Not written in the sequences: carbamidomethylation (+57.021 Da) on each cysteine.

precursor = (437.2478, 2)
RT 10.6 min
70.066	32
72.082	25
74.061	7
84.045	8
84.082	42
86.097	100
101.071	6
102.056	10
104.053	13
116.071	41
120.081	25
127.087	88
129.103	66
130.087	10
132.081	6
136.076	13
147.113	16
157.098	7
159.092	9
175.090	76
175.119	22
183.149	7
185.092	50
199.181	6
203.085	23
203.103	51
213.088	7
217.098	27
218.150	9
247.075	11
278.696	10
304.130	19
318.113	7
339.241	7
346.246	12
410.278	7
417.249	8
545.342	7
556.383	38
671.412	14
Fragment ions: 147.113 y1 +K; 218.150 y2 +A; 346.246 y3 +K; 556.383 y5 +PL; 278.696 y5²⁺; 671.412 y6 +D; 203.085 b2 +AM; 318.113 b3 +D; 129.103 y1-H2O; 130.087 y1-NH3; 175.090 a2; 339.241 internal PLK; 410.278 internal PLKA; 70.066 Imm-P; 84.082 Imm-K-NH3; 86.097 Imm-L/I; 104.053 Imm-M
Top hit: AMDPLKAK, probability 0.99
Modified residues: none; Molecular formula: C38H68N10O11S; Calculated mass: 872.4790 Da; Precursor error: +2.4 ppm; Explained intensity: 51%; Bond coverage: 5 of 7; Observed mass: 872.481 Da

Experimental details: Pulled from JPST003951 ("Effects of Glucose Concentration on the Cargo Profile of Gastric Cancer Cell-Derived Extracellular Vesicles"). The material is from Mus musculus. Experimental condition: strain: GAN-KP gastric cancer cells; material: extracellular vesicles from conditioned medium. Proteins were cut into peptides with trypsin. Source instrument: Q Exactive.